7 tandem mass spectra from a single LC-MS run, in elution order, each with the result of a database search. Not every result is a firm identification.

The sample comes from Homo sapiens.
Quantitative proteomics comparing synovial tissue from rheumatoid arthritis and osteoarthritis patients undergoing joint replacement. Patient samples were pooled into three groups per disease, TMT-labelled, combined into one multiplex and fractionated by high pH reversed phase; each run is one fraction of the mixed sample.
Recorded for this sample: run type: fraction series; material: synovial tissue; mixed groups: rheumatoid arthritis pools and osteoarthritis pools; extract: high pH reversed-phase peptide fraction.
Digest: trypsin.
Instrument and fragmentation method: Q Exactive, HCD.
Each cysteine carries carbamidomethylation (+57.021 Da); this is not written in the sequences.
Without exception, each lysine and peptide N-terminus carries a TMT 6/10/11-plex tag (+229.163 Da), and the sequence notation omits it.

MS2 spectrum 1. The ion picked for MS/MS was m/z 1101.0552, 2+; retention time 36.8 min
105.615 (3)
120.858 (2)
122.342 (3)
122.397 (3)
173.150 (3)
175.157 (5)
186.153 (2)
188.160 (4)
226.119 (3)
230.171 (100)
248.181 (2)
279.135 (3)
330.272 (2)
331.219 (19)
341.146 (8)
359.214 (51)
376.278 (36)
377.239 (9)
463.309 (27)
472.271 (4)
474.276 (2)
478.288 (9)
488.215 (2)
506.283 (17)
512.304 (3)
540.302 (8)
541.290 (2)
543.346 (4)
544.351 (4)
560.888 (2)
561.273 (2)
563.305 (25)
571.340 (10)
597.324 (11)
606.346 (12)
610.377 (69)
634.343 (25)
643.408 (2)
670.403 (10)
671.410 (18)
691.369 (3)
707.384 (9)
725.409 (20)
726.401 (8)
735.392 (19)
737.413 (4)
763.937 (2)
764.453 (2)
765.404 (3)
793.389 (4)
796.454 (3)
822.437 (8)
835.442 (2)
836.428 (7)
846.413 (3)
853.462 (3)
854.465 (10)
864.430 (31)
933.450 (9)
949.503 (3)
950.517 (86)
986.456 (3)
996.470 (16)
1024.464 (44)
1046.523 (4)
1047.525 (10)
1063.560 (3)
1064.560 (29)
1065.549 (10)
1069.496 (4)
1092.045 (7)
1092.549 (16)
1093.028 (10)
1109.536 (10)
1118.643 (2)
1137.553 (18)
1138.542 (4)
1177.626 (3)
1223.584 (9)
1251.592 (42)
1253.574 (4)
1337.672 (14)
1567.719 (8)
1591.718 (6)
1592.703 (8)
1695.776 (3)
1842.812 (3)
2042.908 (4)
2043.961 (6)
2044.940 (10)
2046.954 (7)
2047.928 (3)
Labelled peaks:
m/z 226.119: int. PQ
m/z 230.171: intact tag
m/z 331.219: a1+
m/z 341.146: int. PQD
m/z 359.214: b1+
m/z 376.278: y1+
m/z 463.309: y2+
m/z 478.288: a2+
m/z 488.215: int. PQDF
m/z 506.283: b2+
m/z 563.305: b3+
m/z 606.346: a4+
m/z 610.377: y3+
m/z 634.343: b4+
m/z 725.409: y4+
m/z 735.392: b5+
m/z 853.462: y5+
m/z 864.430: b6+
m/z 950.517: y6+
m/z 996.470: a7+
m/z 1024.464: b7+
m/z 1047.525: y7-NH3+
m/z 1064.560: y7+
m/z 1092.045: parent-H2O++
m/z 1092.549: parent-NH3++
m/z 1137.553: b8+
m/z 1251.592: b9+
m/z 1337.672: y9+
m/z 1591.718: b12+
Candidate peptides:
* EFGATECINPQDFSK - 0.99
PTMs: only the fixed ones | Intensity explained: 70% | From protein: Alcohol dehydrogenase class-3 (ADH5, P11766) | Order not shown by the fragments: none

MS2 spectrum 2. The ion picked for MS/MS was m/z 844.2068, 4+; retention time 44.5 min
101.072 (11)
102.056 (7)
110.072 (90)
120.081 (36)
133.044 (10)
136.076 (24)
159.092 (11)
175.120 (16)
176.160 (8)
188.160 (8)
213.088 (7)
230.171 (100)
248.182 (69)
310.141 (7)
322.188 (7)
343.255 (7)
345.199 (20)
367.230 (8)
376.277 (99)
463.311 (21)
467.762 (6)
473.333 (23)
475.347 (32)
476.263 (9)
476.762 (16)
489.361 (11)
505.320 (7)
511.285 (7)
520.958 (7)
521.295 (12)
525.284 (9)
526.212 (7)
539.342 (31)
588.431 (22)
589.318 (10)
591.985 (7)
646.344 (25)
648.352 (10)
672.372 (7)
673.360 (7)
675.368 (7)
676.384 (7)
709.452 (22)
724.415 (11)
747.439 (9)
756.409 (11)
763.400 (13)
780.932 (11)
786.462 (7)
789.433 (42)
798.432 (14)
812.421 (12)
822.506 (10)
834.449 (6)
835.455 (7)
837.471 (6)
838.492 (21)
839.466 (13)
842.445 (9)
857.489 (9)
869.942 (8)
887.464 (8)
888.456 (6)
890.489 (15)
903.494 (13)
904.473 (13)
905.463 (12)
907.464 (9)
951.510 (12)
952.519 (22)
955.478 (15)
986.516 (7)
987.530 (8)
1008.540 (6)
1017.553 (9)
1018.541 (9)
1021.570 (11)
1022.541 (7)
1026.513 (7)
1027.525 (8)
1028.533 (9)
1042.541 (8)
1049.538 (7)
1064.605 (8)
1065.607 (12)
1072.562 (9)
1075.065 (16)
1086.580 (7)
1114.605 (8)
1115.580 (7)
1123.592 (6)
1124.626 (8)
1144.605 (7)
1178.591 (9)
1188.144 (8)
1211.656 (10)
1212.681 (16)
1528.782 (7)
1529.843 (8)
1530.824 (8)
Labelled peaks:
m/z 102.056: Imm-E
m/z 120.081: Imm-F
m/z 230.171: intact tag
m/z 310.141: int. PPD
m/z 345.199: b1+
m/z 376.277: y1+
m/z 475.347: y2+
m/z 588.431: y3+
m/z 589.318: b3+
m/z 646.344: b4+
m/z 789.433: b11-H2O++
m/z 798.432: b11++
m/z 822.506: y5+
m/z 903.494: b13++
m/z 955.478: b7+
m/z 1008.540: b15-H2O++
m/z 1017.553: b15++
m/z 1026.513: b8+
m/z 1027.525: b8+ 13C
m/z 1028.533: b8+ 13C2
m/z 1075.065: b16++
m/z 1124.626: y8+
Candidate peptides:
* DPFGPPDAPDKPIVEDVTSNSM(+15.99)LVK via the M+2 peak - 0.90
* DPFGPPDAPDKPIVEDVTSN(+0.98)SM(+15.99)LVK via the M+1 peak - 0.10
Deamidation and a 13C precursor both add about 1 Da.
PTMs: oxidation on M22 | Intensity explained: 35% | From protein: Titin (TTN, Q8WZ42) | Order not shown by the fragments: P2-F3, P5-D7, P9-K11, P12-I13, V14-E15, T18-N20, S21-M22

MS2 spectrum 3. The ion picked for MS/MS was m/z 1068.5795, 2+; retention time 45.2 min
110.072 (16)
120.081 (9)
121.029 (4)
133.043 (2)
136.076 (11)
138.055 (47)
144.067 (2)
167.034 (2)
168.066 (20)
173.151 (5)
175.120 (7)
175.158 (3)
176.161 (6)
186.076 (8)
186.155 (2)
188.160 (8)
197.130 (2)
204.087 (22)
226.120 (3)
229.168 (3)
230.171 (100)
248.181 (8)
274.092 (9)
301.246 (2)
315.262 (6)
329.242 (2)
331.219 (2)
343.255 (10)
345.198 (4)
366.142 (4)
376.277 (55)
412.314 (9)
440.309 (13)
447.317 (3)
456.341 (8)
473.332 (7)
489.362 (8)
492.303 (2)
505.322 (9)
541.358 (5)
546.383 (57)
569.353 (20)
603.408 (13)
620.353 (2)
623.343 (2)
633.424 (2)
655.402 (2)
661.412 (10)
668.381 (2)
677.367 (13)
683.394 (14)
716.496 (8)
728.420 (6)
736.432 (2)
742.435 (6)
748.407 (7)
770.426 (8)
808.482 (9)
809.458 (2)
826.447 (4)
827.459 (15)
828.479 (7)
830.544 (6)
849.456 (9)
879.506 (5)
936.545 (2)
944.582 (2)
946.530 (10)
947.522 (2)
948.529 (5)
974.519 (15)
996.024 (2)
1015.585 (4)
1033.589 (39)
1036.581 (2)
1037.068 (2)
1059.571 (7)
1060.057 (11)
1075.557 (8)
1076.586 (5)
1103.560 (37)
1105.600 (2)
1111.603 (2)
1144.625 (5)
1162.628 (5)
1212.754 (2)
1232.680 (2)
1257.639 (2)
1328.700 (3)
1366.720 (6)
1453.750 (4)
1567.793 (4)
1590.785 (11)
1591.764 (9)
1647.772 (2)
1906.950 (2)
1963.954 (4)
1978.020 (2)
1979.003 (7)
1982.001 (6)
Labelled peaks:
m/z 120.081: Imm-F
m/z 226.120: int. PGA
m/z 230.171: intact tag
m/z 376.277: y1+
m/z 412.314: a2+
m/z 440.309: b2+
m/z 489.362: y2+
m/z 541.358: a3+
m/z 546.383: y3+
m/z 569.353: b3+
m/z 655.402: a4+
m/z 661.412: y4+
m/z 683.394: b4+
m/z 742.435: a5+
m/z 770.426: b5+
m/z 808.482: y5+
m/z 827.459: b6+
m/z 879.506: y6+
m/z 936.545: y7+
m/z 974.519: b7+
m/z 1015.585: y8-H2O+
m/z 1033.589: y8+
m/z 1059.571: parent-H2O++
m/z 1060.057: parent-NH3++
m/z 1103.560: b8+
m/z 1144.625: y9-H2O+
m/z 1162.628: y9+
m/z 1257.639: b10+
m/z 1366.720: y11+
m/z 1453.750: y12+
m/z 1567.793: y13+
m/z 1590.785: b13+
m/z 1647.772: b14+
Candidate peptides:
* PLENSGFEPGAFDGLK - 0.99
PTMs: only the fixed ones | Intensity explained: 55% | From protein: Biglycan (BGN, P21810) | Order not shown by the fragments: P1-L2

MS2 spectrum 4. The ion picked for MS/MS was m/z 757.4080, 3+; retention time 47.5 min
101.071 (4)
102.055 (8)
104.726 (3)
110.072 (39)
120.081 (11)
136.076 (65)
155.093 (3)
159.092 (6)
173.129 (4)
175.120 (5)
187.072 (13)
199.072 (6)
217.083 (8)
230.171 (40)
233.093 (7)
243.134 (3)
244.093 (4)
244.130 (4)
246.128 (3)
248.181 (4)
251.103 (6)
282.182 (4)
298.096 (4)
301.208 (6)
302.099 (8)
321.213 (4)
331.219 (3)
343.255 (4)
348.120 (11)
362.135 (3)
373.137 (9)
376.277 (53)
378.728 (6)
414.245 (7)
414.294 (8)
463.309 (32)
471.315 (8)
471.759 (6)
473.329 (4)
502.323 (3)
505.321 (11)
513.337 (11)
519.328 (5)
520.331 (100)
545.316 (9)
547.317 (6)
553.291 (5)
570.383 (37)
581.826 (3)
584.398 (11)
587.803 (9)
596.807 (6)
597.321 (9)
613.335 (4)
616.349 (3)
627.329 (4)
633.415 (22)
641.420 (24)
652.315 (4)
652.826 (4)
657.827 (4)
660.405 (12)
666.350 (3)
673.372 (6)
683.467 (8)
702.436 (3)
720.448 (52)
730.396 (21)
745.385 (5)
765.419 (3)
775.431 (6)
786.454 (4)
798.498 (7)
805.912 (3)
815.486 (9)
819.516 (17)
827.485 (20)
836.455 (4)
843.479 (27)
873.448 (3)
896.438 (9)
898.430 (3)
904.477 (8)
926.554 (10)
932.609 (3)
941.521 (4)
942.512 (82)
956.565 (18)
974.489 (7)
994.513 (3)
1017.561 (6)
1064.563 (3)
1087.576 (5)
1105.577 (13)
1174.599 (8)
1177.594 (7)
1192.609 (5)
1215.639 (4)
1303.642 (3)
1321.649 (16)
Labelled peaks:
m/z 102.055: Imm-E
m/z 110.072: Imm-H
m/z 120.081: Imm-F
m/z 230.171: intact tag
m/z 244.093: int. DAG
m/z 331.219: b1+
m/z 376.277: y1+
m/z 513.337: y2+
m/z 545.316: b3+
m/z 547.317: b9++
m/z 616.349: b4+
m/z 627.329: b10++
m/z 657.827: y8++
m/z 660.405: y3+
m/z 673.372: b5+
m/z 730.396: b6+
m/z 775.431: y4+
m/z 805.912: b13++
m/z 815.486: a7+
m/z 843.479: b7+
m/z 904.477: y5+
m/z 956.565: b8+
m/z 1017.561: y6+
m/z 1177.594: y7+
Candidate peptides:
* TVDAGGLIHCIEDFHK - 0.99
PTMs: only the fixed ones | Intensity explained: 28% | From protein: Lipoma-preferred partner (LPP, Q93052) | Order not shown by the fragments: V2-D3

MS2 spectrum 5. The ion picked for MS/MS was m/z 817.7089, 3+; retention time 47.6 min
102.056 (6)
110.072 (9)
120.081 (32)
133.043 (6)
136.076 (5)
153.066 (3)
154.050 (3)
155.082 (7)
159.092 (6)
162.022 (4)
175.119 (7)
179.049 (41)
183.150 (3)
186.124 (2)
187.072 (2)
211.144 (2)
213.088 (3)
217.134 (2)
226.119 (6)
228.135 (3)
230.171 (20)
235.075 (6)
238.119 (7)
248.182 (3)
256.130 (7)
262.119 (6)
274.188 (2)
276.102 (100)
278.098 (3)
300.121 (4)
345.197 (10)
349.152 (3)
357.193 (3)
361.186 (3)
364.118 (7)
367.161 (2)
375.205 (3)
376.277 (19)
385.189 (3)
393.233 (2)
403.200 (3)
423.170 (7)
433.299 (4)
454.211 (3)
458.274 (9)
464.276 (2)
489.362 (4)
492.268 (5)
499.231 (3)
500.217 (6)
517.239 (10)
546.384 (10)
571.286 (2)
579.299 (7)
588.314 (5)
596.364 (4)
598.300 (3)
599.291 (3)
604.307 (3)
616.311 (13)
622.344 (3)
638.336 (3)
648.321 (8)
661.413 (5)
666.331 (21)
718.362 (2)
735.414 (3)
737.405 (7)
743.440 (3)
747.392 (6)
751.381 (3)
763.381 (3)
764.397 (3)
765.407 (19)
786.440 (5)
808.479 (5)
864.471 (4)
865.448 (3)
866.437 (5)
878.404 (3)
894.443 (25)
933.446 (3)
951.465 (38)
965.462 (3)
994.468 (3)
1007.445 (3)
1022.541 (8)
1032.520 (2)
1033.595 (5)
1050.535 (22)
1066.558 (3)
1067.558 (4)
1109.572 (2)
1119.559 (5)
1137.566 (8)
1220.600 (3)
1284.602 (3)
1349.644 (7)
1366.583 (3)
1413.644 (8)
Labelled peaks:
m/z 102.056: Imm-E
m/z 120.081: Imm-F
m/z 133.043: Imm-C(cam)
m/z 155.082: int. PG
m/z 179.049: y1+
m/z 187.072: int. EG
m/z 230.171: intact tag
m/z 235.075: int. SM(+15.99)
m/z 238.119: int. PGT-H2O
m/z 256.130: int. PGT
m/z 262.119: int. FN
m/z 276.102: y2+
m/z 345.197: b1+
m/z 361.186: int. FNV
m/z 364.118: int. SM(+15.99)E
m/z 403.200: int. PGTF
m/z 423.170: y3+
m/z 464.276: a2+
m/z 492.268: b2+
m/z 517.239: int. PGTFN
m/z 579.299: b3+
m/z 616.311: int. PGTFNV
m/z 638.336: a4+
m/z 648.321: b4-H2O+
m/z 666.331: b4+
m/z 737.405: a5+
m/z 747.392: b5-H2O+
m/z 765.407: b5+
m/z 894.443: b6+
m/z 933.446: b7-H2O+
m/z 951.465: b7+
m/z 1022.541: a8+
m/z 1032.520: b8-H2O+
m/z 1050.535: b8+
m/z 1109.572: a9+
m/z 1119.559: b9-H2O+
m/z 1137.566: b9+
m/z 1220.600: b10-CH4SO+
m/z 1284.602: b10+
m/z 1349.644: b11-CH4SO+
m/z 1413.644: b11+
Candidate peptides:
* DFSSVEGVSM(+15.99)EPGTFNVFPC - 0.95
PTMs: oxidation on M10 | Intensity explained: 68% | From protein: Collagen alpha-1(XIV) chain (COL14A1, Q05707) | Order not shown by the fragments: P12-V17

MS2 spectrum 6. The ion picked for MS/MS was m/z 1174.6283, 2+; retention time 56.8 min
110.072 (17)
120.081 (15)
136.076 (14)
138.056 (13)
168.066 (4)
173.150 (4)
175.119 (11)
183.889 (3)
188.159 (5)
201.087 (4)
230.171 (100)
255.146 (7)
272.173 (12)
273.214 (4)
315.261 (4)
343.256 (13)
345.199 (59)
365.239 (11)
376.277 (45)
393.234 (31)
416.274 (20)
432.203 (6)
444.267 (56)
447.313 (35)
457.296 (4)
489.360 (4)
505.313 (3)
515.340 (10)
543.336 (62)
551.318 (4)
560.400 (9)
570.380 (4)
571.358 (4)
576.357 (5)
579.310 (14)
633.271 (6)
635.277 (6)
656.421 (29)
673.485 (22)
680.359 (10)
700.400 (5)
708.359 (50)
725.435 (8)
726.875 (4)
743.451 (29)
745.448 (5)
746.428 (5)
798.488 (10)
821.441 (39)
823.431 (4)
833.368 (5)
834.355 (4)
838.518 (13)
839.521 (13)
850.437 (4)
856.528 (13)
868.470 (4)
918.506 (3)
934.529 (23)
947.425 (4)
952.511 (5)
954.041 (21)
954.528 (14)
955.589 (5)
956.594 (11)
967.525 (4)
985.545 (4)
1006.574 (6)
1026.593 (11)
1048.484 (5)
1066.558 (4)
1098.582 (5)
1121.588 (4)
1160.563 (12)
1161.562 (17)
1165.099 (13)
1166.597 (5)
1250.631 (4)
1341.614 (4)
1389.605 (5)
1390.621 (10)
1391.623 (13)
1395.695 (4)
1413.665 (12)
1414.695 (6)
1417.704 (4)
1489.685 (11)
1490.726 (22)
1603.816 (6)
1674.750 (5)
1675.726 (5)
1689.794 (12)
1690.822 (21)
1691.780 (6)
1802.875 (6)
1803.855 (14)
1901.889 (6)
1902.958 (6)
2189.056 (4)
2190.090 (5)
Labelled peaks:
m/z 136.076: Imm-Y
m/z 230.171: intact tag
m/z 365.239: a1+
m/z 376.277: y1+
m/z 393.234: b1+
m/z 447.313: y2+
m/z 551.318: a2+
m/z 560.400: y3+
m/z 579.310: b2+
m/z 673.485: y4+
m/z 680.359: a3+
m/z 708.359: b3+
m/z 821.441: b4+
m/z 934.529: b5+
m/z 1006.574: y7+
m/z 1121.588: y8+
m/z 1165.099: parent-H2O++
m/z 1250.631: y9+
m/z 1395.695: y10-H2O+
m/z 1674.750: b11+
Candidate peptides:
* YWELIYEDSMDLIAK via the M+1 peak - 0.99
PTMs: only the fixed ones | Intensity explained: 35% | From protein: Citrate synthase, mitochondrial (CS, O75390) | Order not shown by the fragments: S9-D11

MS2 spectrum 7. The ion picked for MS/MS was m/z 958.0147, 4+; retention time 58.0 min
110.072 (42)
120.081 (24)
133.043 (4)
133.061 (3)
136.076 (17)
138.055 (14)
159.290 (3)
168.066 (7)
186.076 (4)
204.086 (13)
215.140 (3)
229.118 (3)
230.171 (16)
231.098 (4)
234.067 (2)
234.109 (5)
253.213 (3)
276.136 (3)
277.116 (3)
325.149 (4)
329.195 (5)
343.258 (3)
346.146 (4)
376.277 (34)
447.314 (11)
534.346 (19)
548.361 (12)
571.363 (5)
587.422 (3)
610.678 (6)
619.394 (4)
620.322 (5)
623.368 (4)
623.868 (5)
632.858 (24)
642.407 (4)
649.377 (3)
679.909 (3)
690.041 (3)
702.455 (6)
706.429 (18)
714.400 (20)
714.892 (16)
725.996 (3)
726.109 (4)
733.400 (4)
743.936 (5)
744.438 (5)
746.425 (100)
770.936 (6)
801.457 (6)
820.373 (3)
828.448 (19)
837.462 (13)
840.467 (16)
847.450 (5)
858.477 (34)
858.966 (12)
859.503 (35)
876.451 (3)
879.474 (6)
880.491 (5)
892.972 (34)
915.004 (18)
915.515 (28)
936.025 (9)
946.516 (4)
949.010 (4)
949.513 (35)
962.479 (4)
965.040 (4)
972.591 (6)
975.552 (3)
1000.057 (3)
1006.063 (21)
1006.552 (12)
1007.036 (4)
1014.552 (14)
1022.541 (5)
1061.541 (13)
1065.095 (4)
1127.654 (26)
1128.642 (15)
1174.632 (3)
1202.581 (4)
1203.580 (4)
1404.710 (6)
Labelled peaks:
m/z 120.081: Imm-F
m/z 230.171: intact tag
m/z 376.277: y1+
m/z 447.314: y2+
m/z 548.361: y3+
m/z 587.422: b1+
m/z 619.394: y4+
m/z 623.368: b7++
m/z 623.868: b7++ 13C
m/z 679.909: b8++
m/z 702.455: b2+
m/z 706.429: y5+
m/z 743.936: b9++
m/z 744.438: b9++ 13C
m/z 801.457: b10++
m/z 837.462: y6+
m/z 858.477: b11++
m/z 915.004: b12++
m/z 1000.057: b14++
m/z 1022.541: y8+
Candidate peptides:
* KDPEGLFLQDNIVAEFSVDETGQMSATAK via the M+1 peak - 0.50
* KDPEGLFLQDN(+0.98)IVAEFSVDETGQMSATAK - 0.40
Deamidation and a 13C precursor both add about 1 Da.
From protein: Retinol-binding protein 4 (RBP4, P02753)